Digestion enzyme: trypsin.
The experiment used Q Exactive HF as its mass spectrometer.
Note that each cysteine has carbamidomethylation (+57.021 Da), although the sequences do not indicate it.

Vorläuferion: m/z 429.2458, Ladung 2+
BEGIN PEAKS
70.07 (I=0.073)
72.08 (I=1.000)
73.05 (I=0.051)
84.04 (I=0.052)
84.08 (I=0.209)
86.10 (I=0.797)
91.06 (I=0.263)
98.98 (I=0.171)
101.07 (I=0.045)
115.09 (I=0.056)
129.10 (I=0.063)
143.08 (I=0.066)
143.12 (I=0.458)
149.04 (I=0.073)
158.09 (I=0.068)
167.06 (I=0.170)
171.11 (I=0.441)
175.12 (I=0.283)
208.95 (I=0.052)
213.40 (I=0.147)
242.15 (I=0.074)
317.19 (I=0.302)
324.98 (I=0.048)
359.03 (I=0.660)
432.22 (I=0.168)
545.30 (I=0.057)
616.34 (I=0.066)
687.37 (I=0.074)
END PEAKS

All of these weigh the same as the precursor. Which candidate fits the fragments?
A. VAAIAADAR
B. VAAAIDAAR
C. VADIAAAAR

Which one? B, VAAAIDAAR.

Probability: 99%
Assignments:
y1 +R	175.12
y3 +AA	317.19
y4 +D	432.22
y5 +I	545.30
y6 +A	616.34
y7 +A	687.37
b2 +VA	171.11
b3 +A	242.15
y1-NH3	158.09
a2	143.12
internal AA-CO	115.09
internal AA	143.08
imm. V	72.08
imm. L/I	86.10